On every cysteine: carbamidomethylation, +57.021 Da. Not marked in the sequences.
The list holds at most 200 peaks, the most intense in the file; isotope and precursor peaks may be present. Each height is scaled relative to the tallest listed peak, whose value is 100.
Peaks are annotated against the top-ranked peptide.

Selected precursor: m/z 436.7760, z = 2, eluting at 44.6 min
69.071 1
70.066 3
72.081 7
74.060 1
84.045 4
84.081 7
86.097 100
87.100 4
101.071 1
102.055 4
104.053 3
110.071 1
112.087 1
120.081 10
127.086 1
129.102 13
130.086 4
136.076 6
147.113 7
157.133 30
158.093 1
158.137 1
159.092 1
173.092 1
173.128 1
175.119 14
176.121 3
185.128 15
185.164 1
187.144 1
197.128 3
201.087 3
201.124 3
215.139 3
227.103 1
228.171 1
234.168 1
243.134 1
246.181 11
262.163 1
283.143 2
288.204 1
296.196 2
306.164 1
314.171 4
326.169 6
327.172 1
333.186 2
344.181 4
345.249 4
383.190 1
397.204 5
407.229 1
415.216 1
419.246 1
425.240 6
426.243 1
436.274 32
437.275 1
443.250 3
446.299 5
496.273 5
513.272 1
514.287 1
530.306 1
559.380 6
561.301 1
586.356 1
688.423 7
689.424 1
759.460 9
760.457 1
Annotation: 147.113: y1, 246.181: y2, 345.249: y3, 446.299: y4, 559.380: y5, 688.423: y6, 759.460: y7, 185.128: b2, 314.171: b3, 129.102: y1-H2O, 130.086: y1-NH3, 228.171: y2-H2O, 215.139: y4-NH3++, 157.133: a2, 173.092: int(AE-CO), 173.128: int(TV-CO), 201.087: int(AE), 201.124: int(TV), 243.134: int(EL), 326.169: int(ELT-H2O), 344.181: int(ELT), 415.216: int(AELT), 443.250: int(ELTV), 72.081: imm V, 74.060: imm T, 84.045: imm E-H2O, 84.081: imm K-NH3, 86.097: imm L/I, 102.055: imm E, 87.100: imm L/I isotope, 158.137: a2 isotope, 327.172: int(ELT-H2O) isotope, 689.424: y6 isotope, 760.457: y7 isotope
Leading candidate: LAELTVVK, 99%
Formula: C40H73N9O12
Theoretical neutral mass: 871.5379 Da
Precursor error: -0.5 ppm
Backbone bonds with an ion: 7 of 7
Precursor neutral mass: 871.537 Da
Order not fixed by the main ion series: none

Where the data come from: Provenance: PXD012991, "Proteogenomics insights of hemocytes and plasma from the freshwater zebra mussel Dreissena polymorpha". organism=Dreissena polymorpha. For digestion, trypsin was used. What were the spectra measured on? Q Exactive.